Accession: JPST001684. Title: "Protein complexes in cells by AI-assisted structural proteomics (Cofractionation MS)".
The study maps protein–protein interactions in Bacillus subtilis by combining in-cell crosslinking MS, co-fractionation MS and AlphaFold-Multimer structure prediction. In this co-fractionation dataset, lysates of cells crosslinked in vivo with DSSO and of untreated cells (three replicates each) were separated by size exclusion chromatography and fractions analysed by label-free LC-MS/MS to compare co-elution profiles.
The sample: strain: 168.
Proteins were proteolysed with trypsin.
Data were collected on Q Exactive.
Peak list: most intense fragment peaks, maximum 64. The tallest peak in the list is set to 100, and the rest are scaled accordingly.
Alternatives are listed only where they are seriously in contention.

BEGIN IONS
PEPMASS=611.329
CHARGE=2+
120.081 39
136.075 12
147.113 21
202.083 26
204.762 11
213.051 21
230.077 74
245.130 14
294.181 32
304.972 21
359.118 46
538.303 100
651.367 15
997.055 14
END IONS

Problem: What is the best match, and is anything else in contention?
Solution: NDEIVLPFFK
Match probability: 0.99

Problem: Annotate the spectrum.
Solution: y4 at 538.303; b2 at 230.077; b3 at 359.118; imm. F at 120.081; y2 at 294.181; a2 at 202.083; y1 at 147.113; b2-NH3 at 213.051; int. PF at 245.130

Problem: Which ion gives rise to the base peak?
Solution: Identity of m/z 538.303: y4 - the last 4 residues (PFFK), charge 1+.

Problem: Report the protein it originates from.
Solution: Transcriptional regulator MtlR (mtlR, P96574), residues 602 to 611.

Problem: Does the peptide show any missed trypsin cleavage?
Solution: No, none.